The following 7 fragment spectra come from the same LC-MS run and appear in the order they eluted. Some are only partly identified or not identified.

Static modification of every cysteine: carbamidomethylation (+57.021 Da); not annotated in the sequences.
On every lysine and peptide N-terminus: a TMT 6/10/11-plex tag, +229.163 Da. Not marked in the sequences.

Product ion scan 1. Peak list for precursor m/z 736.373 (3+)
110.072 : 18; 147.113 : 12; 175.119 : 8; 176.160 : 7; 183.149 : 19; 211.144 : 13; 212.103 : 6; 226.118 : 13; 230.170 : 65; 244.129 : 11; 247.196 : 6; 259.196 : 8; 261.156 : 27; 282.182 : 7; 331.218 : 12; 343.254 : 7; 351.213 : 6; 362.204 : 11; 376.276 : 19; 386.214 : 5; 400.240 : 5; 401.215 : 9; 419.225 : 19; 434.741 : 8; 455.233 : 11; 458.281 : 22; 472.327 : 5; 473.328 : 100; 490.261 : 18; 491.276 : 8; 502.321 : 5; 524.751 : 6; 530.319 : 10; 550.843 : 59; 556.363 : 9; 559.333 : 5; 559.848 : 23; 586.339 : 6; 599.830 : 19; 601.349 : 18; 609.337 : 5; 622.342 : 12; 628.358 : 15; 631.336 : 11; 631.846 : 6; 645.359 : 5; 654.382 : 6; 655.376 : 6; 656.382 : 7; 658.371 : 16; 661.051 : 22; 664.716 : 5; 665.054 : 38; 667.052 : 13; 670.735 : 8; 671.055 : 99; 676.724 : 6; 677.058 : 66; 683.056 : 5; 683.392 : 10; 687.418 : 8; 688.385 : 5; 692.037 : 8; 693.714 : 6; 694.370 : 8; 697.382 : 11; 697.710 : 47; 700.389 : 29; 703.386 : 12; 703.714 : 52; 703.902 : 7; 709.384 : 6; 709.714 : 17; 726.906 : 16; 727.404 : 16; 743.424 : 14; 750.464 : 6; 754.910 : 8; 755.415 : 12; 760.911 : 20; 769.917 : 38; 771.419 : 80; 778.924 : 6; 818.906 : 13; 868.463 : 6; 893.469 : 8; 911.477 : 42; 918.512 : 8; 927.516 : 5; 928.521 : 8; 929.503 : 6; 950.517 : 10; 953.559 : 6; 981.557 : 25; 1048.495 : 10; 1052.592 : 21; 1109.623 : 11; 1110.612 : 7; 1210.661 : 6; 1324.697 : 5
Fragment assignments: y2 = 473.328; tag ion = 230.170; y8-H3PO4^2 = 550.843; precursor-H3PO4^3 = 703.714; b8-H3PO4 = 911.477; y1 = 376.276; y8^2 = 599.830; b4 = 601.349; b5 = 658.371; b14-H3PO4^2 = 818.906; internal-AGP = 226.118; b1 = 331.218; b3 = 530.319; y3-H3PO4 = 556.363; y5-H3PO4 = 750.464; internal-PPR = 351.213; a3 = 502.321
Match: TQAAGPSS[+79.9663]PPRPPT[+79.9663]PK
ID confidence: 90%
Close rivals: TQAAGPS[+79.9663]SPPRPPT[+79.9663]PK, probability 10%
Taxon: Mus musculus

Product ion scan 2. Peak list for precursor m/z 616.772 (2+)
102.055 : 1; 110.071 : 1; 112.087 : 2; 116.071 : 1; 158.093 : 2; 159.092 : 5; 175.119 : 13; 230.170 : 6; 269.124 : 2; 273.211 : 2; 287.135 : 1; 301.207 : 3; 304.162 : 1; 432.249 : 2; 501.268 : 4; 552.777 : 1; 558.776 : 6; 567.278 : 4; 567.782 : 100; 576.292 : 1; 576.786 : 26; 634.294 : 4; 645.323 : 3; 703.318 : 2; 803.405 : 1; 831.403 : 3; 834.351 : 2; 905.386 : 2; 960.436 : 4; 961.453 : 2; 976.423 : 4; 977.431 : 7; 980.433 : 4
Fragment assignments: precursor-H3PO4^2 = 567.782; y1 = 175.119; tag ion = 230.170; W immonium = 159.092; b7-H3PO4 = 960.436; b3-H3PO4 = 501.268; y5 = 634.294; b1 = 301.207; b5-H3PO4 = 645.323; b6-H3PO4 = 831.403; R-NH3 immonium = 112.087; y7-H3PO4 = 834.351; a1 = 273.211; b2 = 432.249; y1-NH3 = 158.093; y6-H3PO4 = 703.318; E immonium = 102.055; y2-NH3 = 287.135; y2 = 304.162
Match: AMS[+79.9663]GSWER
ID confidence: 95%
Taxon: Mus musculus

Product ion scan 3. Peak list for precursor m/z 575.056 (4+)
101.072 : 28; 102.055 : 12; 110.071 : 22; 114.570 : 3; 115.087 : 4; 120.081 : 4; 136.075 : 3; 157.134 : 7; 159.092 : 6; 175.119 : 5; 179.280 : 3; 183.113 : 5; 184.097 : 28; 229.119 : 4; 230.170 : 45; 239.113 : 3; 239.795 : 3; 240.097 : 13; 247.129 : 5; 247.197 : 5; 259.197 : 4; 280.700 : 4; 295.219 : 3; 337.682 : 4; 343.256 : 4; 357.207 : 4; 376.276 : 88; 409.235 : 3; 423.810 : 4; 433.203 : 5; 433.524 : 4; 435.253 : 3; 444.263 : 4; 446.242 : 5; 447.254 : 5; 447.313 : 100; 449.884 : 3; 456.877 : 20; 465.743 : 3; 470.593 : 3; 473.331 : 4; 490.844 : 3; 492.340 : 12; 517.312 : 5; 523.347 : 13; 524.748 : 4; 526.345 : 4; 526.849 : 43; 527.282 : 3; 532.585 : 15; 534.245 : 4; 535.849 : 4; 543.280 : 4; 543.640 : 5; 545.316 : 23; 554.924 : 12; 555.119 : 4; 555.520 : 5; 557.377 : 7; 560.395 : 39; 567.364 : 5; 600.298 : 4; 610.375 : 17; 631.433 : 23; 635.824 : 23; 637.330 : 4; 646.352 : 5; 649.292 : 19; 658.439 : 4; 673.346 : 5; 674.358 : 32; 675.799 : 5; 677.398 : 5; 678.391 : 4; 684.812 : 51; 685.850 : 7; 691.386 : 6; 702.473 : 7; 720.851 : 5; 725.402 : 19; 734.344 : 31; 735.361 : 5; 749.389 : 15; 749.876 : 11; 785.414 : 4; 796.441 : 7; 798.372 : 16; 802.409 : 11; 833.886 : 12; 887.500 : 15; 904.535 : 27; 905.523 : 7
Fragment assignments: y2 = 447.313; y1 = 376.276; b9^2 = 684.812; tag ion = 230.170; y3 = 560.395; b10^2 = 734.344; Q immonium = 101.072; b9-H3PO4^2 = 635.824; y4 = 631.433; H immonium = 110.071; b9^3 = 456.877; b8^2 = 649.292; b11^2 = 798.372; b11^3 = 532.585; b11-H3PO4^2 = 749.389; E immonium = 102.055; b12^2 = 833.886; y5 = 702.473; b9-H2O^2 = 675.799; b8-H3PO4^2 = 600.298; y3^2 = 280.700; b6^2 = 534.245; Y immonium = 136.075; internal-HT = 239.113
Match: YRS[+79.9663]DVHTEAVQAALAK
ID confidence: 70%
Close rivals: YRSDVHT[+79.9663]EAVQAALAK, probability 20%; Y[+79.9663]RSDVHTEAVQAALAK, probability 5%
Taxon: Mus musculus

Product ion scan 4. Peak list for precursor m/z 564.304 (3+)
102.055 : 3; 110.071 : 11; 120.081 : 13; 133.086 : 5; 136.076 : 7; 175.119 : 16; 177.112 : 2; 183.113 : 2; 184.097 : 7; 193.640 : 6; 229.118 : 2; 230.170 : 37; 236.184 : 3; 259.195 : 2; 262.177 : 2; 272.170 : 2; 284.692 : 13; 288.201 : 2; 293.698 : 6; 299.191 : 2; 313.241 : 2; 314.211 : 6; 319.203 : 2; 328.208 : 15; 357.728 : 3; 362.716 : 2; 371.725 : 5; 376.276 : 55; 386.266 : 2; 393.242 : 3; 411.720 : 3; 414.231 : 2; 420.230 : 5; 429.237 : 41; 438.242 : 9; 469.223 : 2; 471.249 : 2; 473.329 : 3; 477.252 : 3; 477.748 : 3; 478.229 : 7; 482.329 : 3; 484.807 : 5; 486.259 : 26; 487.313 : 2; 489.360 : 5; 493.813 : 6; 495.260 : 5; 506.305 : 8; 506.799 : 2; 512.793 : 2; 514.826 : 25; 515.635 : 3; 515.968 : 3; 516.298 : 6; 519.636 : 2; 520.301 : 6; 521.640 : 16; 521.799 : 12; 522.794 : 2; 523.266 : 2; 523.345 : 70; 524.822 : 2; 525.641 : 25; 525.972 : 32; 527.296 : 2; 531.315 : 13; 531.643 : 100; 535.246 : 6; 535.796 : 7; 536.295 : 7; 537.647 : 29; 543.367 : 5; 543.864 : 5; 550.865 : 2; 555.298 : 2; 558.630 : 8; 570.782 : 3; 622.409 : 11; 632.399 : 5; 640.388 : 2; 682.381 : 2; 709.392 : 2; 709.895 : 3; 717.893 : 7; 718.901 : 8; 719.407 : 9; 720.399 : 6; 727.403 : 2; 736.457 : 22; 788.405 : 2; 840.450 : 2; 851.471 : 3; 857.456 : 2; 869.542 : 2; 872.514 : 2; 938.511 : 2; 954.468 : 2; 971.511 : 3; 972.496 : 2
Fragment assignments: precursor-H3PO4^3 = 531.643; y2 = 523.345; y1 = 376.276; b6-H3PO4^2 = 429.237; tag ion = 230.170; b7-H3PO4^2 = 486.259; y4 = 736.457; b4-H3PO4^2 = 328.208; b3-H3PO4^2 = 284.692; F immonium = 120.081; y3 = 622.409; precursor-NH3^3 = 558.630; b6^2 = 478.229; b8-H3PO4^2 13C = 536.295; b8-H3PO4^2 = 535.796; b7^2 = 535.246; b1^2 = 193.640; b5-H3PO4^2 = 371.725; b2-NH3 = 482.329; b7-H3PO4 = 971.511; y5 = 851.471; b1 = 386.266; b6-H3PO4 = 857.456; y2^2 = 262.177; y6 = 938.511; b6-H2O^2 = 469.223
Match: RLS[+79.9663]SSDNVFK
ID confidence: 60%
Close rivals: RLSS[+79.9663]SDNVFK, probability 35%
Taxon: Mus musculus

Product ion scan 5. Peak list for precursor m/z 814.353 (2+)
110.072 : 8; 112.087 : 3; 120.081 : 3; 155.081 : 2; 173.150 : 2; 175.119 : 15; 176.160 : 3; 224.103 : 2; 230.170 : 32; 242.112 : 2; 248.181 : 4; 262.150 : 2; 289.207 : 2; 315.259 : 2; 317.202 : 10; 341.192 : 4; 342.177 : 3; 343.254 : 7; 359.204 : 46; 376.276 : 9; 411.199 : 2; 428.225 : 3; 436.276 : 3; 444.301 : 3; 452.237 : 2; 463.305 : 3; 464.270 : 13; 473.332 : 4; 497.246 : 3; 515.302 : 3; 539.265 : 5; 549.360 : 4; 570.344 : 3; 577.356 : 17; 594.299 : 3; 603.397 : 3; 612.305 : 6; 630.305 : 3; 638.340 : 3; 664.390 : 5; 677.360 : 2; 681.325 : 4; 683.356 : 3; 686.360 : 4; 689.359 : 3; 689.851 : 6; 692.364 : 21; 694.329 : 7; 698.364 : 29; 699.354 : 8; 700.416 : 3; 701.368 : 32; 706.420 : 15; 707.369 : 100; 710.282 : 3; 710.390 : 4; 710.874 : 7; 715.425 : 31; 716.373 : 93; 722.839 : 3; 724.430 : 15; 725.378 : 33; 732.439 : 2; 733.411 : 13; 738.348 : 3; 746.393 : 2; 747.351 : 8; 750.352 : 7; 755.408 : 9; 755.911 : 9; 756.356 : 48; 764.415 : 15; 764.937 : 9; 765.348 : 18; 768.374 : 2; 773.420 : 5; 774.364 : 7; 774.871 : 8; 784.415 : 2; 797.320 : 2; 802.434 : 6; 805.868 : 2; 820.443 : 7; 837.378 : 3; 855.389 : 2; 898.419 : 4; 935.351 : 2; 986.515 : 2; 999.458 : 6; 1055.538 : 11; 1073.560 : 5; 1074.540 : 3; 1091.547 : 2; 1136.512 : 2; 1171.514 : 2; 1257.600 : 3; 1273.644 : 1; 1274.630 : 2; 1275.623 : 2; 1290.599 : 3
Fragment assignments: y3 = 359.204; tag ion = 230.170; b3 = 577.356; y1 = 175.119; b2 = 464.270; b5-H3PO4 = 733.411; b1 = 317.202; b6-H3PO4 = 820.443; y6-H3PO4 = 612.305; b4 = 664.390; y3-H2O = 341.192; a3 = 549.360; F immonium = 120.081; y6 = 710.282; y4-H3PO4 = 428.225; R-NH3 immonium = 112.087; a2 = 436.276; y3-NH3 = 342.177; b9-H3PO4 = 1171.514; y7 = 797.320; y2 = 262.150; a1 = 289.207
Match: SFISS[+79.9663]SPSS[+79.9663]PSR
ID confidence: 90%
Taxon: Mus musculus

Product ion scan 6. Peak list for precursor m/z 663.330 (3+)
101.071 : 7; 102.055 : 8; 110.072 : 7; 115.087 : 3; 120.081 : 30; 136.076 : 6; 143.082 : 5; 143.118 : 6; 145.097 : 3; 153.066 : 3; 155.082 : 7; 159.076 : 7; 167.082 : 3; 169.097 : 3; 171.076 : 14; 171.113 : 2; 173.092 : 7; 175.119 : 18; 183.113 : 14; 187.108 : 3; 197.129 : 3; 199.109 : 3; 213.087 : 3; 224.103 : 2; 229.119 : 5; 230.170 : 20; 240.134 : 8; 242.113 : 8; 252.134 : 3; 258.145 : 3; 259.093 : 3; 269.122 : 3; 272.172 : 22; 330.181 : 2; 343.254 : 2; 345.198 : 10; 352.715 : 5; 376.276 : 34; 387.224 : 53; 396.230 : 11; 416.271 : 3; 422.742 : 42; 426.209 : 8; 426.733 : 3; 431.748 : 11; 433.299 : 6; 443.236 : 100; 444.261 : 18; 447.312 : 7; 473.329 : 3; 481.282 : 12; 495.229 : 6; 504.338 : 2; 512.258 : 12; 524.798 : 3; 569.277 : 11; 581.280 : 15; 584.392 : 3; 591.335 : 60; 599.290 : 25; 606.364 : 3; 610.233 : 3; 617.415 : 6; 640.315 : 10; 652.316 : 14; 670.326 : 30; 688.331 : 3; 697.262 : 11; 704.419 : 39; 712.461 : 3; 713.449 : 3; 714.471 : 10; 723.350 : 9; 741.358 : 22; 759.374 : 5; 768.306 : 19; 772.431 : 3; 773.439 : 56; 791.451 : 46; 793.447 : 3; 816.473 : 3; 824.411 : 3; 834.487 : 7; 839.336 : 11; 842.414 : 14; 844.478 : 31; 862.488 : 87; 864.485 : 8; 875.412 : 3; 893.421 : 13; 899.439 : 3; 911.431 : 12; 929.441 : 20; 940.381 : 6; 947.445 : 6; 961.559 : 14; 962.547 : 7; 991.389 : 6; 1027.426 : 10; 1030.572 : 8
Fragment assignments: y4 = 443.236; b6 = 862.488; b3 = 591.335; b5-H2O = 773.439; b5 = 791.451; b4 = 704.419; b6-H2O = 844.478; y7-H3PO4 = 670.326; F immonium = 120.081; y6-H3PO4 = 599.290; y8-H3PO4 = 741.358; y10-H3PO4 = 929.441; tag ion = 230.170; y7 = 768.306; y1 = 175.119; b2 = 444.261; b7 = 961.559; y9-H3PO4 = 842.414; y5-H3PO4 = 512.258; y6 = 697.262; y8 = 839.336; b1 = 345.198; y10 = 1027.426; b8-H2O = 1030.572; internal-SAV-H2O = 240.134; y4-NH3 = 426.209; internal-SA = 159.076; internal-PG = 155.082; internal-TA = 173.092; y9 = 940.381; internal-AV-CO = 143.118; internal-AA = 143.082; a2 = 416.271; internal-VS = 187.108; internal-SAV = 258.145; internal-VS-H2O = 169.097; internal-TA-CO = 145.097; y5 = 610.233; internal-PGN = 269.122; internal-AA-CO = 115.087; internal-AV = 171.113
Match: DVFLSAVSTAASS[+79.9663]PGNR
ID confidence: 99%
Taxon: Mus musculus

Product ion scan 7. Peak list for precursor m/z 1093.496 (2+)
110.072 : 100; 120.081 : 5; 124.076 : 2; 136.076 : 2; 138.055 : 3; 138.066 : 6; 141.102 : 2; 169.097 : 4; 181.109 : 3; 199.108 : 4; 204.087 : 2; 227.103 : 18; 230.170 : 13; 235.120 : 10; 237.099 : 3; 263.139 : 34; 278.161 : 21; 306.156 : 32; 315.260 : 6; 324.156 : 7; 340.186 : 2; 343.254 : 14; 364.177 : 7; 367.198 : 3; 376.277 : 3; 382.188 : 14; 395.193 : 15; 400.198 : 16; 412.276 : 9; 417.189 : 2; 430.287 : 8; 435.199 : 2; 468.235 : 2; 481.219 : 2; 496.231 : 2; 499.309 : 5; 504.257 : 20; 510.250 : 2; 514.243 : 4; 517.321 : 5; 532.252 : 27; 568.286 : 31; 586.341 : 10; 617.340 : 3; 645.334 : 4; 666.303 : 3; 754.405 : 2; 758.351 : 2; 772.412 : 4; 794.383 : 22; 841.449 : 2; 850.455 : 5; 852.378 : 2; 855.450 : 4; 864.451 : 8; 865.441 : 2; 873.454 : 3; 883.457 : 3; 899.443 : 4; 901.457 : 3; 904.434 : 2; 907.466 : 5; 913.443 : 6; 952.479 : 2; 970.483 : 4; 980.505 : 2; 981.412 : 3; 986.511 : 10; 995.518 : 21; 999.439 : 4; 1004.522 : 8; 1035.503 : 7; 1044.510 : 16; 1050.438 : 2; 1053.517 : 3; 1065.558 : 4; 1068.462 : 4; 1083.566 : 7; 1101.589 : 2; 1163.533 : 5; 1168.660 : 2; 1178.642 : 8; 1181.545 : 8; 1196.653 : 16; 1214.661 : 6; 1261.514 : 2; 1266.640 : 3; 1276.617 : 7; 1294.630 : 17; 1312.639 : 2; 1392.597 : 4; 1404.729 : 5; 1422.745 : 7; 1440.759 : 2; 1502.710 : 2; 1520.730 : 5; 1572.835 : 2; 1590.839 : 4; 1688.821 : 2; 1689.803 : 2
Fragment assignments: H immonium = 110.072; y2 = 263.139; internal-PAH = 306.156; y5 = 568.286; internal-PEPAH = 532.252; y7 = 794.383; internal-PE = 227.103; b9-H3PO4 = 1294.630; y3 = 400.198; precursor-H3PO4^2 = 1044.510; internal-PEPA = 395.193; y3-H2O = 382.188; b1 = 343.254; tag ion = 230.170; b4-H3PO4 = 586.341; internal-HP = 235.120; b2-H2O = 412.276; b2 = 430.287; b8-H3PO4 = 1181.545; internal-PEP = 324.156; b14-H3PO4^2 = 913.443; a1 = 315.260; y8 = 907.466; b11-H3PO4 = 1520.730; b3 = 517.321; F immonium = 120.081; b3-H2O = 499.309; b6 = 999.439; internal-PE-CO = 199.108; b7-H3PO4 = 1068.462; b9 = 1392.597; internal-PA = 169.097; b6-H3PO4 = 901.457; b4-H2O = 666.303; internal-PA-CO = 141.102; b13-H3PO4 = 1688.821; b8-H2O = 1261.514; internal-LPE = 340.186; b5-H2O = 852.378; internal-EPAH = 435.199
Match: LSSS[+79.9663]WES[+79.9663]LLPEPAHPF
ID confidence: 70%
Close rivals: LSS[+79.9663]SWES[+79.9663]LLPEPAHPF, probability 15%; LS[+79.9663]SSWES[+79.9663]LLPEPAHPF, probability 10%
Taxon: Mus musculus

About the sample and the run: Organism: Mus musculus. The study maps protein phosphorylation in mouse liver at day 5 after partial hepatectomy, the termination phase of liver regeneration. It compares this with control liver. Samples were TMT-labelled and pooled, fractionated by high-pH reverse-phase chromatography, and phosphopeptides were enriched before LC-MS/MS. Experimental condition: material: liver; extract: phosphopeptides (IMAC enrichment). Proteins were subjected to digestion with trypsin. The peptide ions were fragmented by HCD; the mass spectrometer was Q Exactive Plus.